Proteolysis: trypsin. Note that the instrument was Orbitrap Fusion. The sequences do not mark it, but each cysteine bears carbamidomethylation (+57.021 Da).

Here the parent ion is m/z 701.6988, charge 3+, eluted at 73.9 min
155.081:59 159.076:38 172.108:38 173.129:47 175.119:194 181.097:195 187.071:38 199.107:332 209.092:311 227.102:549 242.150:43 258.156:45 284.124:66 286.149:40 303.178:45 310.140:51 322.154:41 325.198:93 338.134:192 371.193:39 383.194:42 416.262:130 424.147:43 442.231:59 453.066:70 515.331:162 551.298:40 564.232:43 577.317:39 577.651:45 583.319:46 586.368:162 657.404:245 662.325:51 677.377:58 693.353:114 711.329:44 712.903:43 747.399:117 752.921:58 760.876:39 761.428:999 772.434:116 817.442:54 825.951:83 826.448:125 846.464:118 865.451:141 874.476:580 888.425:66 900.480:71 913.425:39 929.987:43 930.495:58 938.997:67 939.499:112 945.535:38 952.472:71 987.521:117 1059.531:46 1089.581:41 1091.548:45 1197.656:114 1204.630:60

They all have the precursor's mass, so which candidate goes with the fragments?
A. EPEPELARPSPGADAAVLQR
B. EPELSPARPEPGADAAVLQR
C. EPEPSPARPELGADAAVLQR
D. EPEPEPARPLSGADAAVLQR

D, sequence EPEPEPARPLSGADAAVLQR. Counting the matched b and y ions gives 14 for A, 12 for B, 13 for C and 16 for D.

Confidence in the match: 99%
Identified fragments:
- 159.076: internal-AD-CO
- 175.119: y1
- 187.071: internal-AD
- 199.107: a2
- 209.092: b2-H2O
- 227.102: b2
- 242.150: internal-LQ
- 286.149: y2-NH3
- 303.178: y2
- 325.198: internal-PAR
- 338.134: b3-H2O
- 416.262: y3
- 442.231: y9-NH3++
- 515.331: y4
- 564.232: b5-H2O
- 583.319: y17+++
- 586.368: y5
- 657.404: y6
- 677.377: y13++
- 712.903: y14++
- 752.921: y15-NH3++
- 761.428: y15++
- 772.434: y7
- 817.442: y16-NH3++
- 825.951: y16++
- 826.448: y8-NH3
- 874.476: y17++
- 888.425: b8-H2O
- 929.987: y18-H2O++
- 930.495: y18-H2O++ isotope
- 938.997: y18++
- 939.499: y18++ isotope
- 987.521: y10
- 1197.656: y12